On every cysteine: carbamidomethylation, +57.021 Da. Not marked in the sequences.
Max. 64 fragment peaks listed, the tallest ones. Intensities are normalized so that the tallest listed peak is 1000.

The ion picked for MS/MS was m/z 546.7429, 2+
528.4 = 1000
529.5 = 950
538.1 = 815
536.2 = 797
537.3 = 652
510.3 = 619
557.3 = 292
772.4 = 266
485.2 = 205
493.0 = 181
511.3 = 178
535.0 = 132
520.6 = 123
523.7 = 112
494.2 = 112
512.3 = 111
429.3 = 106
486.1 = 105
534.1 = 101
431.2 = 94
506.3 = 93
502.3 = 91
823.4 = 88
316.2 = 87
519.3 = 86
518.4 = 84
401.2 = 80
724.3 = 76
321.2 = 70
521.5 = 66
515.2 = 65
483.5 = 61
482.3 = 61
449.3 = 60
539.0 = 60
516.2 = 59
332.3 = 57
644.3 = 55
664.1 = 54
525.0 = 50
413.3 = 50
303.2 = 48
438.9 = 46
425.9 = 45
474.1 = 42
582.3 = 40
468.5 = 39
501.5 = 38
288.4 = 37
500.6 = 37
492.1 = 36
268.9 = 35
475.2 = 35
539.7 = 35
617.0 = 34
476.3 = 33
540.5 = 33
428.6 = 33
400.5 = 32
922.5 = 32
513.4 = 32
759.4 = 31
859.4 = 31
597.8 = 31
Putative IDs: {"AEDLQSQSQS": "confident"}
Modified residues: none
Molecular formula: C42H69N13O21
Precursor mass error: -1.7 ppm
Matched intensity: 31%
Species: Verticillium longisporum
Specificity: one end was not made by the enzyme
Matched peaks:
- 538.1: parent-H2O^2
- 536.2: y(5)
- 557.3: b(5)
- 772.4: b(7)
- 429.3: b(4)
- 431.2: y(4)-H2O
- 316.2: b(3)
- 401.2: a(4)
- 321.2: y(3)
- 449.3: y(4)
- 644.3: b(6)
- 303.2: y(3)-H2O
- 759.4: y(7)-H2O
- 859.4: b(8)

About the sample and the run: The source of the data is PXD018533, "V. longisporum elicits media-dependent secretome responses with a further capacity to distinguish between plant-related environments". Source organism: Verticillium longisporum. Experimental condition: strain: Vl43; material: culture supernatant (exoproteome); medium: simulated xylem medium; time: 4 days in test medium after 4 days pre-culture. The sample was digested using trypsin. Mass spectrometer: LTQ Orbitrap Velos. Fragmentation method: CID. The fragment scans are low resolution (about ±0.5 m/z).